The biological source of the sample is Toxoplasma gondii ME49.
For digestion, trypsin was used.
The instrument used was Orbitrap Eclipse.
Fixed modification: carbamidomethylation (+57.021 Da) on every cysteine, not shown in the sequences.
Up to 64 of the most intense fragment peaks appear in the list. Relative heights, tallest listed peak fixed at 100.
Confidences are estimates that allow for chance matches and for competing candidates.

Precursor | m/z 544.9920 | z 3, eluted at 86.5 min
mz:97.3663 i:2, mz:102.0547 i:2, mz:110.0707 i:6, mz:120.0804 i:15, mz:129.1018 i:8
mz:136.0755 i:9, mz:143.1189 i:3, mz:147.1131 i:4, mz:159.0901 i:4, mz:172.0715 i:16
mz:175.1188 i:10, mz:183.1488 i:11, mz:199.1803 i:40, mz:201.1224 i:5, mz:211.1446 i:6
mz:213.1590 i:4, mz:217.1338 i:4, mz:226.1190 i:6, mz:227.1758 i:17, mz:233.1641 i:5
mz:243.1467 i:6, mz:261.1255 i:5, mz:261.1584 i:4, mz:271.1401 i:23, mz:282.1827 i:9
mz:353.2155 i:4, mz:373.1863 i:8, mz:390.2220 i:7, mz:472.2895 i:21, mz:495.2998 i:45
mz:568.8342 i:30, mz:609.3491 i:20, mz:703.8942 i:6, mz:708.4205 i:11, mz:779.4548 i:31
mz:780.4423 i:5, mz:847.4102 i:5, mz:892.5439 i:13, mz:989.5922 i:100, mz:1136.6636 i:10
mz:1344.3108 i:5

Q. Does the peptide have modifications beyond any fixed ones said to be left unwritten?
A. None.

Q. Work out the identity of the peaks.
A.
y1+ 175.1188
y4+ 472.2895
y5+ 609.3491
y6+ 708.4205
y7+ 779.4548
y8+ 892.5439
y9+ 989.5922
y9++ 495.2998
y10+ 1136.6636
y10++ 568.8342
y13++ 703.8942
b2+ 227.1758
a2+ 199.1803
internal GN 172.0715
internal PI-CO 183.1488
internal LS 201.1224
internal PI 211.1446
internal GNV 271.1401
internal PIA 282.1827
imm H 110.0707
imm F 120.0804

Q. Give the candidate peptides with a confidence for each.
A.
1. LLGNVFPIAVHPLSR | 99%

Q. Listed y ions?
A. y1, y4, y5, y6, y7, y8, y9, y10 and y13.

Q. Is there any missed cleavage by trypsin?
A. No missed cleavages.